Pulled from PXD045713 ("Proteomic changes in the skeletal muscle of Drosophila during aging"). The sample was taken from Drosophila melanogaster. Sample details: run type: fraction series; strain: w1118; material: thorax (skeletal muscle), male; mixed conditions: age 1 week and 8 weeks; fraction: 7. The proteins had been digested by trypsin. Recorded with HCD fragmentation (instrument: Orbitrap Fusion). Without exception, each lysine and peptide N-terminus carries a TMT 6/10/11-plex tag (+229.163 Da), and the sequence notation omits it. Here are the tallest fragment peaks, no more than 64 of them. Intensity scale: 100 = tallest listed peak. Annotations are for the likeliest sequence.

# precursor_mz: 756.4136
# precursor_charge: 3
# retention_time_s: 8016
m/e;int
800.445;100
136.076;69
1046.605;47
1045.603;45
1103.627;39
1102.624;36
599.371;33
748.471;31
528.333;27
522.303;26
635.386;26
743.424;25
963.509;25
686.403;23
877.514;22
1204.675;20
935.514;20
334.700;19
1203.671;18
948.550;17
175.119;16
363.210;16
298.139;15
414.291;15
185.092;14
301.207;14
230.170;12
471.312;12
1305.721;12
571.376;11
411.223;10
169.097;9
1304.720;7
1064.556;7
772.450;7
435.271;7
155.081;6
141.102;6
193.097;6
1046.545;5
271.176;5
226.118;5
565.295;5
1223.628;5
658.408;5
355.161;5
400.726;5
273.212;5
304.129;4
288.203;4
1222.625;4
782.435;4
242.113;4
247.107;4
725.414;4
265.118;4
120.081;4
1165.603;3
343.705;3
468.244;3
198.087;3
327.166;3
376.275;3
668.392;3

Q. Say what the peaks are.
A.
| m/z | ion |
|---|---|
| 175.119 | y1 +R |
| 288.203 | y2 +L |
| 435.271 | y3 +F |
| 522.303 | y4 +S |
| 635.386 | y5 +I |
| 748.471 | y6 +L |
| 877.514 | y7 +E |
| 948.550 | y8 +A |
| 1045.603 | y9 +P |
| 1102.624 | y10 +G |
| 1203.671 | y11 +T |
| 1304.720 | y12 +T |
| 301.207 | b1 +A |
| 414.291 | b2 +L |
| 471.312 | b3 +G |
| 528.333 | b4 +G |
| 599.371 | b5 +A |
| 686.403 | b6 +S |
| 743.424 | b7 +G |
| 800.445 | b8 +G |
| 963.509 | b9 +Y |
| 1064.556 | b10 +T |
| 1165.603 | b11 +T |
| 1222.625 | b12 +G |
| 271.176 | y2-NH3 |
| 668.392 | b6-H2O |
| 725.414 | b7-H2O |
| 782.435 | b8-H2O |
| 1046.545 | b10-H2O |
| 273.212 | a1 |
| 571.376 | a5 |
| 658.408 | a6 |
| 772.450 | a8 |
| 935.514 | a9 |
| 141.102 | int. PA-CO |
| 155.081 | int. GP |
| 169.097 | int. PA |
| 226.118 | int. GPA |
| 247.107 | int. YT-H2O |
| 265.118 | int. YT |
| 298.139 | int. PAE |
| 327.166 | int. TGPA |
| 355.161 | int. GPAE |
| 411.223 | int. PAEL |
| 120.081 | immonium F |
| 136.076 | immonium Y |
| 230.170 | cleaved tag |
| 1046.605 | y9 M+1 |
| 1103.627 | y10 M+1 |
| 1204.675 | y11 M+1 |
| 1223.628 | b12 M+1 |
| 1305.721 | y12 M+1 |

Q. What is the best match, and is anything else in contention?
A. ALGGASGGYTTGPAELISFLR
Assignment confidence: 99%